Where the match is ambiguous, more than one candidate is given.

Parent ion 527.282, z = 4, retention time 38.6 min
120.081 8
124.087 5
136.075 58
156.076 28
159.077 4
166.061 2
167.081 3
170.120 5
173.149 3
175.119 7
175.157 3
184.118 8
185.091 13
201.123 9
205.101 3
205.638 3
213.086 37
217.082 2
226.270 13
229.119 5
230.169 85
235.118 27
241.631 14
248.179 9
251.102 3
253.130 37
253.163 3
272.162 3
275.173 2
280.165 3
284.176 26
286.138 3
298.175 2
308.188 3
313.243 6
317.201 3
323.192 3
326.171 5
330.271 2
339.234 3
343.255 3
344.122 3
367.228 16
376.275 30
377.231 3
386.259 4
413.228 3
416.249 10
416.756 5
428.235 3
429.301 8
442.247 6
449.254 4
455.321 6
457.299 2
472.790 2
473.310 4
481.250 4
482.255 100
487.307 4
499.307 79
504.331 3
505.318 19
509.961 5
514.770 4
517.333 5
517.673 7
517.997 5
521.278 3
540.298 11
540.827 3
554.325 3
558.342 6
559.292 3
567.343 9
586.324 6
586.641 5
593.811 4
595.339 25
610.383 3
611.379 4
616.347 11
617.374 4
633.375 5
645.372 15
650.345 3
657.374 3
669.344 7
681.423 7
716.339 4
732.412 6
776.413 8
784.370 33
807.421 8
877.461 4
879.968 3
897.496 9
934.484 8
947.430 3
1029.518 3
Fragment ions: 482.255 -> b2 | 230.169 -> whole tag | 253.130 -> y2 | 156.076 -> y1 | 235.118 -> y2-H2O | 595.339 -> b3 | 367.228 -> b1 | 645.372 -> int(SEAK[TMT6plex]) | 241.631 -> b2^2+ | 897.496 -> y6 | 567.343 -> a3 | 807.421 -> b5 | 184.118 -> b1^2+ | 681.423 -> y4 | 558.342 -> int(EAK[TMT6plex]) | 326.171 -> int(DIP) | 514.770 -> y7^2+ | 593.811 -> y9^2+ | 449.254 -> y6^2+ | 650.345 -> y10^2+ | 286.138 -> int(DLG) | 339.234 -> a1 | 272.162 -> int(LGT) | 610.383 -> y3 | 298.175 -> b3^2+
Possible identities:
  [TMT6plex]-HDIPDLGTMSEAK[TMT6plex]PH (confidence 99%)
Modified residues: a TMT 6/10/11-plex tag on the N-terminus and a TMT 6/10/11-plex tag on K13
Molecular formula: C86[13C]8H150N22[15N]2O28S
Calculated mass: 2105.0981 Da
Matched intensity: 41%
Source protein: U3 small nucleolar ribonucleoprotein protein IMP4 (IMP4, Q96G21)
Species: Homo sapiens
Measured neutral mass: 2105.099 Da
Peptide ends: one end was not made by the enzyme
Stretches of unproven order: P4-D5, G7-T8, S10-E11

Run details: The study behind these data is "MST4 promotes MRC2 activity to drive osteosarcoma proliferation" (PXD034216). The sample comes from Homo sapiens. Sample conditions: strain: SaOS-2; material: osteosarcoma cells; tmt mix: MST4 overexpression and empty vector control, three replicates each. Enzyme used for proteolysis: trypsin. Fragmentation by HCD; spectra measured on Orbitrap Fusion.